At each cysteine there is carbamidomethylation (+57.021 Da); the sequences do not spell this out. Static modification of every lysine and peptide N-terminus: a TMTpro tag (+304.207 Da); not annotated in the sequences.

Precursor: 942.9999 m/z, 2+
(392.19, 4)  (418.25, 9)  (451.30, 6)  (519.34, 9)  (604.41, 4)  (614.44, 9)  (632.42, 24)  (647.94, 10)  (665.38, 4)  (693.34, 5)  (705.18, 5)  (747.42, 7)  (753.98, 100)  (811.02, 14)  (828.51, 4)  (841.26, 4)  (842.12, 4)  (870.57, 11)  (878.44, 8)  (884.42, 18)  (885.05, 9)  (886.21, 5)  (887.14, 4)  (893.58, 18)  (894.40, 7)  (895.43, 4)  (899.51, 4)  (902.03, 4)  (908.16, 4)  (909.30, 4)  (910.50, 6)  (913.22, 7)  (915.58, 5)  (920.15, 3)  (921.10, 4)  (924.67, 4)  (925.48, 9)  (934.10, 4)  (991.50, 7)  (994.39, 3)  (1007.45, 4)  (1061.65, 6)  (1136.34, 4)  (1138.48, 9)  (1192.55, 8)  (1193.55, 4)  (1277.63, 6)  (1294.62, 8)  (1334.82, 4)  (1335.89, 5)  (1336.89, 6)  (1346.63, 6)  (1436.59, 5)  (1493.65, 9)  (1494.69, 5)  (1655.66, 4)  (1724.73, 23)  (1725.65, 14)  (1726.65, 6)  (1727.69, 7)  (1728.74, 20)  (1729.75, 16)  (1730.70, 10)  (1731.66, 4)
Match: SGPFGQIFRPDNFV
Estimated probability: 99%
PTMs: only the fixed ones; Elemental formula: C82[13C]7H130N20[15N]2O23; Calculated mass: 1883.9855 Da; Precursor error: -0.1 ppm; Matched intensity: 41%; Cleavages seen: 10 of 13; Observed mass: 1883.985 Da; Peptide ends: one end was not made by the enzyme; Residues whose order the peaks leave open: P3-F4, G5-Q6, P10-D11
Peak identities: b11²⁺ (753.98) | b13²⁺ (884.42) | b12²⁺ (811.02) | b9²⁺ (647.94) | y13 (1493.65) | b8 (1138.48) | b6 (878.44) | b9 (1294.62) | y10 (1192.55) | b7 (991.50) | b9-NH3 (1277.63) | b4 (693.34) | y12 (1436.59) | y13 M+1 (1494.69) | y8 (1007.45) | y10 M+1 (1193.55) | a4 (665.38) | precursor-H2O²⁺ (934.10) | b1 (392.19)

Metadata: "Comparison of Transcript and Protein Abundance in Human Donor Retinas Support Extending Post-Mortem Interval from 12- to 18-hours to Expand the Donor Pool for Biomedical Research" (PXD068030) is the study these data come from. Sample: Homo sapiens. Conditions of this sample: material: retina (macular punch inferior to fovea); mixed in multiplex: post-mortem interval 12 h and 18 h, 7 donors; fraction: high pH fraction 31% acetonitrile. Peptides were generated by digestion with trypsin. The instrument in this experiment was Orbitrap Eclipse; ions were fragmented by CID. MS2 resolution: low (0.5 m/z tolerance).